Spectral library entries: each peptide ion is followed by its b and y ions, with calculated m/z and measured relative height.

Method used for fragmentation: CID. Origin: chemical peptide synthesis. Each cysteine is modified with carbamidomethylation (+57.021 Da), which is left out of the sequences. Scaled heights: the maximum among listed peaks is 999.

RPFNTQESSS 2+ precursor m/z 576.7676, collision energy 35
193.082 120 y2
254.161 90 b2
280.114 30 y3
372.693 60 b6^2+
409.157 80 y4
437.214 110 b7^2+
480.730 140 b8^2+
515.273 999 b4
524.246 749 b9^2+
537.215 50 y5
616.320 60 b5
638.263 10 y6
744.379 140 b6
873.421 250 b7
899.374 20 y8
960.453 260 b8
1047.485 30 b9

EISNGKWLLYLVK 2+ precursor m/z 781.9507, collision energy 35
243.134 150 b2
246.181 100 y2
315.166 30 b6^2+
330.166 50 b3
359.265 320 y3
374.752 50 y6^2+
408.206 30 b7^2+
444.209 30 b4
464.748 20 b8^2+
501.230 40 b5
521.290 70 b9^2+
522.329 649 y4
531.839 30 y8^2+
560.350 70 y9^2+
602.822 130 b10^2+
617.371 300 y10^2+
629.325 270 b6
635.413 609 y5
659.364 330 b11^2+
660.887 999 y11^2+
708.898 160 b12^2+
717.429 340 y12^2+
748.497 519 y6
815.405 140 b7
928.489 220 b8
934.576 919 y7
1041.573 190 b9
1062.671 40 y8
1119.693 50 y9
1204.636 150 b10
1233.735 130 y10
1317.720 160 b11
1320.767 250 y11
1416.789 210 b12
1433.851 70 y12

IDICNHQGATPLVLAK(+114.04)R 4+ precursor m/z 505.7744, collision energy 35
175.119 30 y1
201.131 50 y4^3+
229.118 110 b2
244.651 50 y3^2+
301.193 330 y4^2+
342.202 20 b3
350.727 150 y5^2+
361.561 10 y9^3+
377.171 10 b6^2+
417.257 280 y2
423.254 30 y11^3+
441.200 40 b7^2+
455.795 90 y7^2+
468.941 40 y12^3+
488.294 739 y3
541.838 20 y9^2+
555.753 240 b10^2+
560.298 90 y14^3+
570.348 30 y10^2+
597.993 999 y15^3+
601.378 679 y4
604.280 180 b11^2+
615.993 40 b16^3+
616.276 30 b5
634.378 20 y11^2+
636.335 589 y16^3+
660.822 649 b12^2+
700.446 150 y5
702.907 90 y12^2+
710.356 979 b13^2+
753.335 20 b6
766.898 90 b14^2+
802.417 20 b15^2+
910.583 20 y7
1110.500 20 b10

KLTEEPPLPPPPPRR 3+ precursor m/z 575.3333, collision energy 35
175.119 30 y1
242.186 20 b2
263.166 30 y4^2+
311.693 210 y5^2+
343.234 10 b3
349.690 10 b6^2+
360.219 190 y6^2+
398.216 40 b7^2+
408.746 999 y7^2+
428.273 30 y3
454.758 30 b8^2+
465.288 20 y8^2+
472.277 20 b4
503.284 110 b9^2+
513.814 20 y9^2+
525.326 130 y4
551.811 50 b10^2+
562.340 659 y10^2+
600.337 20 b11^2+
601.319 110 b5
622.378 210 y5
626.862 70 y11^2+
648.864 20 b12^2+
691.383 110 y12^2+
698.372 60 b6
719.431 240 y6
741.907 430 y13^2+
775.440 40 b14^2+
795.425 10 b7
798.449 549 y14^2+
816.484 50 y7
908.509 529 b8
1005.562 20 b9

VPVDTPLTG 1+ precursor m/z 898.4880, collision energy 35
296.197 40 b3
387.224 410 y4
411.224 150 b4
488.271 160 y5
512.271 999 b5
603.298 90 y6
609.324 140 b6
702.367 30 y7
722.408 509 b7
799.420 220 y8
823.456 320 b8

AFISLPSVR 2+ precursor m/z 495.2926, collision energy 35
175.119 20 y1
219.113 250 b2
286.182 10 y5^2+
332.197 230 b3
361.219 20 y3
386.240 220 y7^2+
419.229 110 b4
458.272 999 y4
459.774 30 y8^2+
532.313 460 b5
571.356 140 y5
629.366 10 b6
658.388 619 y6
771.472 430 y7
815.466 10 b8

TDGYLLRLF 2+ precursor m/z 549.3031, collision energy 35
166.086 240 y1
217.082 70 b2
274.103 60 b3
279.170 410 y2
331.223 10 y5^2+
410.222 210 b7^2+
412.755 30 y6^2+
435.271 549 y3
437.167 160 b4
441.266 30 y7^2+
466.764 999 b8^2+
498.779 90 y8^2+
661.440 909 y5
663.335 100 b6
819.436 300 b7
824.503 230 y6
881.524 120 y7
932.520 430 b8
996.551 60 y8

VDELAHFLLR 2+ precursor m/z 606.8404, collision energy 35
175.119 40 y1
215.103 150 b2
288.203 80 y2
333.166 20 b6^2+
343.211 60 y5^2+
344.145 260 b3
378.729 60 y6^2+
401.287 200 y3
435.271 110 y7^2+
457.229 100 b4
499.793 759 y8^2+
528.266 90 b5
548.355 569 y4
557.306 390 y9^2+
665.325 220 b6
685.414 999 y5
756.452 899 y6
812.394 140 b7
869.536 190 y7
925.478 100 b8
998.578 90 y8
1038.562 130 b9
1113.605 20 y9

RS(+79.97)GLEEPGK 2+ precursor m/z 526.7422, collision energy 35
204.134 20 y2
301.187 360 y3
324.107 40 b2
336.682 30 y6^2+
376.652 10 b6^2+
381.128 30 b3
430.230 90 y4
448.692 40 y8^2+
453.689 10 b8^2+
494.212 999 b4
559.272 20 y5
623.255 110 b5
672.356 40 y6
729.378 60 y7
752.297 290 b6
896.376 20 y8
906.372 30 b8

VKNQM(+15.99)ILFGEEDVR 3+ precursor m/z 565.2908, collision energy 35
175.119 30 y1
228.171 40 b2
235.640 20 b4^2+
259.632 10 y4^2+
274.187 220 y2
309.157 20 b5^2+
324.153 20 y5^2+
342.214 20 b3
352.664 90 y6^2+
365.699 160 b6^2+
389.214 150 y3
422.241 480 b7^2+
426.198 579 y7^2+
470.272 30 b4
482.740 200 y8^2+
495.776 549 b8^2+
518.257 260 y4
524.286 120 b9^2+
539.282 90 y9^2+
588.808 180 b10^2+
612.800 40 y10^2+
617.308 90 b5
647.299 220 y5
653.329 130 b11^2+
676.829 30 y11^2+
704.321 999 y6
710.842 440 b12^2+
730.392 370 b6
733.851 70 y12^2+
760.377 90 b13^2+
797.898 50 y13^2+
843.476 340 b7
851.389 969 y7
964.473 90 y8
990.544 60 b8
1047.566 10 b9